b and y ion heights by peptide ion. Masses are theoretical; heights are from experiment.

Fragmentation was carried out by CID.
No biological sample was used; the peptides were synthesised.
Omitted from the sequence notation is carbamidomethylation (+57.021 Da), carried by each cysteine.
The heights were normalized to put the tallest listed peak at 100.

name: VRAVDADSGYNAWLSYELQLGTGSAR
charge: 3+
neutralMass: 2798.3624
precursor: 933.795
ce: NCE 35
peak_list:
  - [271.158, 2, "b5(2+)"]
  - [274.643, 1, "y6(2+)"]
  - [327.214, 5, "b3"]
  - [331.185, 1, "y7(2+)"]
  - [333.188, 5, "y3"]
  - [364.190, 1, "b7(2+)"]
  - [390.210, 15, "y4"]
  - [395.214, 2, "y8(2+)"]
  - [407.706, 1, "b8(2+)"]
  - [426.282, 4, "b4"]
  - [436.217, 1, "b9(2+)"]
  - [491.257, 16, "y5"]
  - [516.278, 3, "y10(2+)"]
  - [541.309, 10, "b5"]
  - [548.279, 58, "y6"]
  - [597.809, 3, "y11(2+)"]
  - [610.289, 6, "b12(2+)"]
  - [612.346, 2, "b6"]
  - [641.325, 7, "y12(2+)"]
  - [661.363, 36, "y7"]
  - [703.328, 15, "b13(2+)"]
  - [727.373, 10, "b7"]
  - [759.870, 20, "b14(2+)"]
  - [789.421, 29, "y8"]
  - [803.386, 20, "b15(2+)"]
  - [814.405, 11, "b8"]
  - [826.426, 18, "y15(2+)"]
  - [871.427, 17, "b9"]
  - [883.447, 8, "y16(2+)"]
  - [884.918, 26, "b16(2+)"]
  - [902.505, 50, "y9"]
  - [949.439, 16, "b17(2+)"]
  - [964.979, 7, "y17(2+)"]
  - [993.489, 10, "y18(2+)"]
  - [1005.981, 21, "b18(2+)"]
  - [1031.548, 15, "y10"]
  - [1034.490, 11, "b10"]
  - [1070.011, 34, "b19(2+)"]
  - [1094.519, 12, "y20(2+)"]
  - [1126.553, 100, "b20(2+)"]
  - [1130.037, 4, "y21(2+)"]
  - [1148.533, 8, "b11"]
  - [1155.063, 24, "b21(2+)"]
  - [1187.551, 9, "y22(2+)"]
  - [1194.611, 16, "y11"]
  - [1205.587, 29, "b22(2+)"]
  - [1219.570, 10, "b12"]
  - [1234.098, 21, "b23(2+)"]
  - [1272.604, 5, "y24(2+)"]
  - [1277.614, 21, "b24(2+)"]
  - [1281.643, 23, "y12"]
  - [1350.654, 3, "y25(2+)"]
  - [1394.727, 6, "y13"]
  - [1405.650, 5, "b13"]
  - [1518.734, 7, "b14"]
  - [1580.807, 2, "y14"]
  - [1605.766, 1, "b15"]
  - [1651.844, 1, "y15"]
  - [1768.829, 1, "b16"]
  - [1897.871, 1, "b17"]

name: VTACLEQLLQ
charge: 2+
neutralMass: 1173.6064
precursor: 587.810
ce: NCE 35
peak_list:
  - [201.123, 1, "b2"]
  - [260.160, 17, "y2"]
  - [373.245, 13, "y3"]
  - [432.191, 5, "b4"]
  - [501.303, 75, "y4"]
  - [545.275, 28, "b5"]
  - [630.346, 31, "y5"]
  - [674.318, 63, "b6"]
  - [743.430, 6, "y6"]
  - [802.376, 20, "b7"]
  - [903.460, 4, "y7"]
  - [915.460, 28, "b8"]
  - [974.498, 1, "y8"]
  - [1028.544, 100, "b9"]

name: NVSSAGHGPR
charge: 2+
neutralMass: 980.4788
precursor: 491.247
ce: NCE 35
peak_list:
  - [175.119, 4, "y1"]
  - [214.119, 32, "b2"]
  - [262.140, 8, "y5(2+)"]
  - [272.172, 11, "y2"]
  - [301.151, 10, "b3"]
  - [327.154, 8, "b7(2+)"]
  - [329.193, 19, "y3"]
  - [384.691, 64, "y8(2+)"]
  - [388.183, 5, "b4"]
  - [404.191, 8, "b9(2+)"]
  - [434.225, 20, "y9(2+)"]
  - [459.220, 31, "b5"]
  - [466.252, 15, "y4"]
  - [516.241, 4, "b6"]
  - [523.274, 20, "y5"]
  - [594.311, 9, "y6"]
  - [653.300, 15, "b7"]
  - [681.343, 31, "y7"]
  - [710.322, 3, "b8"]
  - [768.375, 100, "y8"]
  - [867.443, 1, "y9"]

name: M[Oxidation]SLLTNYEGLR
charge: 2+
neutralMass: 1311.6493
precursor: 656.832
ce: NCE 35
peak_list:
  - [235.075, 17, "b2"]
  - [288.203, 1, "y2"]
  - [319.169, 1, "y5(2+)"]
  - [345.224, 13, "y3"]
  - [348.159, 40, "b3"]
  - [376.190, 1, "y6(2+)"]
  - [426.714, 1, "y7(2+)"]
  - [461.243, 17, "b4"]
  - [474.267, 13, "y4"]
  - [483.256, 1, "y8(2+)"]
  - [539.798, 3, "y9(2+)"]
  - [562.291, 5, "b5"]
  - [583.314, 1, "y10(2+)"]
  - [637.330, 16, "y5"]
  - [676.333, 2, "b6"]
  - [751.373, 32, "y6"]
  - [839.397, 4, "b7"]
  - [852.421, 100, "y7"]
  - [965.505, 77, "y8"]
  - [968.439, 6, "b8"]
  - [1025.461, 1, "b9"]
  - [1078.589, 17, "y9"]
  - [1138.545, 5, "b10"]
  - [1165.621, 3, "y10"]

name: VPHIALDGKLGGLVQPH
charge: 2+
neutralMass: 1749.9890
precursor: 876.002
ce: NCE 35
peak_list:
  - [253.130, 4, "y2"]
  - [334.187, 2, "b3"]
  - [381.188, 3, "y3"]
  - [402.224, 1, "b8(2+)"]
  - [447.271, 3, "b4"]
  - [474.785, 1, "y9(2+)"]
  - [480.257, 2, "y4"]
  - [503.296, 1, "y10(2+)"]
  - [518.309, 4, "b5"]
  - [551.324, 1, "b11(2+)"]
  - [579.835, 1, "b12(2+)"]
  - [593.341, 1, "y5"]
  - [617.351, 1, "y12(2+)"]
  - [631.393, 5, "b6"]
  - [636.377, 1, "b13(2+)"]
  - [650.362, 4, "y6"]
  - [652.870, 1, "y13(2+)"]
  - [685.911, 1, "b14(2+)"]
  - [707.383, 9, "y7"]
  - [709.412, 3, "y14(2+)"]
  - [746.420, 13, "b7"]
  - [749.941, 6, "b15(2+)"]
  - [777.941, 100, "y15(2+)"]
  - [798.467, 6, "b16(2+)"]
  - [803.441, 2, "b8"]
  - [820.468, 8, "y8"]
  - [826.468, 10, "y16(2+)"]
  - [931.536, 7, "b9"]
  - [948.562, 3, "y9"]
  - [1005.584, 22, "y10"]
  - [1044.620, 6, "b10"]
  - [1101.641, 3, "b11"]
  - [1120.611, 11, "y11"]
  - [1158.663, 1, "b12"]
  - [1233.695, 9, "y12"]
  - [1271.747, 4, "b13"]
  - [1304.732, 19, "y13"]
  - [1370.815, 13, "b14"]
  - [1417.816, 5, "y14"]
  - [1498.874, 29, "b15"]
  - [1554.875, 2, "y15"]
  - [1595.927, 1, "b16"]
  - [1651.928, 1, "y16"]

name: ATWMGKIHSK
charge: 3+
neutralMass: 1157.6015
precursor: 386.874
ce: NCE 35
peak_list:
  - [147.113, 1, "y1"]
  - [173.092, 8, "b2"]
  - [186.106, 1, "y3(2+)"]
  - [234.145, 1, "y2"]
  - [306.695, 1, "y5(2+)"]
  - [335.206, 5, "y6(2+)"]
  - [338.168, 1, "b6(2+)"]
  - [359.171, 1, "b3"]
  - [371.204, 2, "y3"]
  - [394.710, 1, "b7(2+)"]
  - [400.726, 9, "y7(2+)"]
  - [463.239, 1, "b8(2+)"]
  - [490.212, 1, "b4"]
  - [493.766, 100, "y8(2+)"]
  - [506.755, 2, "b9(2+)"]
  - [544.289, 14, "y9(2+)"]
  - [547.233, 1, "b5"]
  - [612.383, 1, "y5"]
  - [669.404, 2, "y6"]
  - [675.328, 1, "b6"]
  - [788.412, 1, "b7"]
  - [800.445, 1, "y7"]

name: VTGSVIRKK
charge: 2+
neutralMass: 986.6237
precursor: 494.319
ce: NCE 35
peak_list:
  - [147.113, 19, "y1"]
  - [201.123, 23, "b2"]
  - [258.145, 13, "b3"]
  - [272.700, 1, "y4(2+)"]
  - [275.208, 8, "y2"]
  - [322.234, 2, "y5(2+)"]
  - [345.177, 4, "b4"]
  - [357.219, 2, "b7(2+)"]
  - [365.750, 2, "y6(2+)"]
  - [394.261, 53, "y7(2+)"]
  - [421.266, 12, "b8(2+)"]
  - [431.309, 15, "y3"]
  - [444.245, 3, "b5"]
  - [444.785, 84, "y8(2+)"]
  - [544.393, 25, "y4"]
  - [557.329, 3, "b6"]
  - [643.461, 13, "y5"]
  - [713.430, 21, "b7"]
  - [730.493, 10, "y6"]
  - [787.515, 41, "y7"]
  - [841.525, 100, "b8"]
  - [888.562, 7, "y8"]

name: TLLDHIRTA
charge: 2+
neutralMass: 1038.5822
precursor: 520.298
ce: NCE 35
peak_list:
  - [191.103, 2, "y2"]
  - [215.139, 34, "b2"]
  - [299.177, 22, "y5(2+)"]
  - [328.223, 6, "b3"]
  - [347.200, 32, "b6(2+)"]
  - [347.204, 32, "y3"]
  - [356.690, 13, "y6(2+)"]
  - [413.233, 100, "y7(2+)"]
  - [425.251, 26, "b7(2+)"]
  - [443.250, 13, "b4"]
  - [460.288, 29, "y4"]
  - [469.775, 9, "y8(2+)"]
  - [475.775, 38, "b8(2+)"]
  - [580.309, 13, "b5"]
  - [597.347, 45, "y5"]
  - [693.393, 15, "b6"]
  - [712.374, 55, "y6"]
  - [825.458, 62, "y7"]
  - [849.494, 4, "b7"]
  - [938.542, 1, "y8"]
  - [950.542, 1, "b8"]